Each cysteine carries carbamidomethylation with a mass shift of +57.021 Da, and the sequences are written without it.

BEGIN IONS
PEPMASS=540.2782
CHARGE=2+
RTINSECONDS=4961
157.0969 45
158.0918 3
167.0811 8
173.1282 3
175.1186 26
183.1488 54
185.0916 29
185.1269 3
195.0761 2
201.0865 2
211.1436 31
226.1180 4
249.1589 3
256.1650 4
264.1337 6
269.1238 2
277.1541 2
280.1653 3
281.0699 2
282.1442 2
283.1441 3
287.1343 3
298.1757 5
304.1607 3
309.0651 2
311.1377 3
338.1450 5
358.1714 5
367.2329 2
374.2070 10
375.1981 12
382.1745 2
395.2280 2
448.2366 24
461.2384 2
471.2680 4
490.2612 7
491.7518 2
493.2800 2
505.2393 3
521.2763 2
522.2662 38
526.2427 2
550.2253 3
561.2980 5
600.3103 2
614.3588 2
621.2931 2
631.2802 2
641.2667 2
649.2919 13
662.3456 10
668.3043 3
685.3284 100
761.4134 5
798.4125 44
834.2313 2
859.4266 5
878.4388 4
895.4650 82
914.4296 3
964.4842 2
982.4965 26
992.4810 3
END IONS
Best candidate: PSPLYFAER (prob. 99%)
Chemical formula: C51H74N12O14; Calculated mass: 1078.5447 Da; Explained intensity: 85%; Backbone bonds with an ion: 8 of 8; Source protein: Tryptophan synthase beta chain (trpB, Q5LV94); Position in protein: 66-74; Observed mass: 1078.542 Da; Residues the ladder does not order: none
Interpreted peaks: {"157.0969": "a2", "158.0918": "y1-NH3", "167.0811": "b2-H2O", "175.1186": "y1", "183.1488": "internal-PL-CO", "185.0916": "b2", "201.0865": "internal-AE", "211.1436": "internal-PL", "249.1589": "internal-LY-CO", "264.1337": "b3-H2O", "277.1541": "internal-LY", "280.1653": "internal-SPL-H2O", "282.1442": "b3", "283.1441": "internal-YF-CO", "287.1343": "y2-NH3", "298.1757": "internal-SPL", "304.1607": "y2", "311.1377": "internal-YF", "358.1714": "y3-NH3", "367.2329": "a4", "374.2070": "internal-PLY", "375.1981": "y3", "382.1745": "internal-YFA", "395.2280": "b4", "448.2366": "y7^2", "461.2384": "internal-SPLY", "491.7518": "y8^2", "505.2393": "y4-NH3", "521.2763": "internal-PLYF", "522.2662": "y4", "668.3043": "y5-NH3", "685.3284": "y5", "798.4125": "y6", "878.4388": "y7-NH3", "895.4650": "y7", "964.4842": "y8-H2O", "982.4965": "y8"}

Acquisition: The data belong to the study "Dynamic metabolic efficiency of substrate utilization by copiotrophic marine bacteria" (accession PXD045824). Species in the dataset: Alteromonas macleodii and Ruegeria pomeroyi DSS-3. Sample conditions: strain: DSS-3; material: cells; medium: acetate. Protease for the digest: trypsin. Run on Orbitrap Fusion.